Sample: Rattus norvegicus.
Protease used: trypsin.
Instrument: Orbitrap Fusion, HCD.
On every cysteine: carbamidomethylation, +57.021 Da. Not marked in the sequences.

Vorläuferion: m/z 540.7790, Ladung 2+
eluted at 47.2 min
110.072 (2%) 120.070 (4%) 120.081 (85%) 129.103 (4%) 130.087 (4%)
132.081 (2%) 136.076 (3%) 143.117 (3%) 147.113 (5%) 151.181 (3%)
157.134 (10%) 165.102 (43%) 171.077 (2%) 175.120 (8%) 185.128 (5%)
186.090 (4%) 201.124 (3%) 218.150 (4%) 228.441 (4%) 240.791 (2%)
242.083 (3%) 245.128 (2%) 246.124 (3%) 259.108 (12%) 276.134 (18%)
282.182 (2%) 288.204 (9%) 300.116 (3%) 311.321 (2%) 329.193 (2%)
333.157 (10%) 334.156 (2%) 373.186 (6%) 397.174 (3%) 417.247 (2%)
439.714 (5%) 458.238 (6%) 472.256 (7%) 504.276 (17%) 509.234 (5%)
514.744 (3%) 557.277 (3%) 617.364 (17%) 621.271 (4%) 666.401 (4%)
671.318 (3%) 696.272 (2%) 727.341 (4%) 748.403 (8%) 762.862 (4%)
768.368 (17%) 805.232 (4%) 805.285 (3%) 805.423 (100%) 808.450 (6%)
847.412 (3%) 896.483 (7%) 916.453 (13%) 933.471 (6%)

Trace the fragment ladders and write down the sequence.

Neutral precursor mass: 1079.543 Da, from m/z 540.7790 at charge 2+.

y series | from C-terminus | start H2O + H+ (19.018):
y1 175.120: +156.102 = R
y2 288.204: +113.084 = L/I
y3 417.247: +129.043 = E
y4 504.276: +87.029 = S
y5 617.364: +113.088 = L/I
y6 748.403: +131.039 = M
y7 805.423: +57.020 = G
Taking the last y ion from MH+ leaves 275.13 = possibly F + Q, or K + M(+15.99)

b series, N-terminal residue first, counted from a proton (1.007):
b2 276.134: +275.127 = possibly F + Q, or K + M(+15.99)
b3 333.157: +57.023 = G

From these steps alone: (275.127 Da)GMLSELR. I and L are not distinguished.

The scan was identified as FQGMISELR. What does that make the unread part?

Gap 275.127 -> FQ (275.127)
Peptide mass: 1079.543 Da (calculated).

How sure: 99%
Explained peaks:
  175.120 y(1) +R
  288.204 y(2) +L
  417.247 y(3) +E
  504.276 y(4) +S
  617.364 y(5) +I
  748.403 y(6) +M
  805.423 y(7) +G
  276.134 b(2) +FQ
  333.157 b(3) +G
  916.453 y(8)-NH3
  458.238 y(8)-H2O 2+
  259.108 b(2)-NH3
  201.124 internal IS
  120.081 F immonium